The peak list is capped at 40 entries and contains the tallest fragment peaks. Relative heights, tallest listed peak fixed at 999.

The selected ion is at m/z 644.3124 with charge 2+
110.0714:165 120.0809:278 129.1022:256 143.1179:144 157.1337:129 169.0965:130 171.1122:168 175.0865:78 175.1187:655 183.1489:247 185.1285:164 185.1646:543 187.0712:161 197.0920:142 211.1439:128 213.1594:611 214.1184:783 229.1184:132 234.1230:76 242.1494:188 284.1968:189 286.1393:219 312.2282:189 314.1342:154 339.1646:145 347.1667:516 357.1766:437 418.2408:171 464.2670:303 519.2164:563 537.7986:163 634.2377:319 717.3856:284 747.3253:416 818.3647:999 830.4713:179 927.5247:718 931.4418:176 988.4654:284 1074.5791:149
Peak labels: y8 818.3647 | y1 175.1187 | y5 519.2164 | y3 347.1667 | b4 357.1766 | y7 747.3253 | y6 634.2377 | y10 988.4654 | internal DLG 286.1393 | internal LGI 284.1968 | internal GIA 242.1494 | y9 931.4418 | b2 187.0712 | b4-H2O 339.1646
Assignment: ADLGIALDGDGDR 0.99
Mods: none; Formula: C52H86N16O22; Matched intensity: 45%; Bond coverage: 9 of 12; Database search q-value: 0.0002; Precursor neutral mass: 1286.610 Da; Order not shown by the fragments: A1-D2, G9-D10, G11-D12

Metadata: Taxonomy: Salmonella enterica subsp. enterica serovar Cerro. Sample conditions: strain: Cerro 87; material: cell lysate pull-down; medium: LB; treatment: PT-modified DNA probe B12 pull-down. Protease: trypsin. Analysis was carried out on Q Exactive.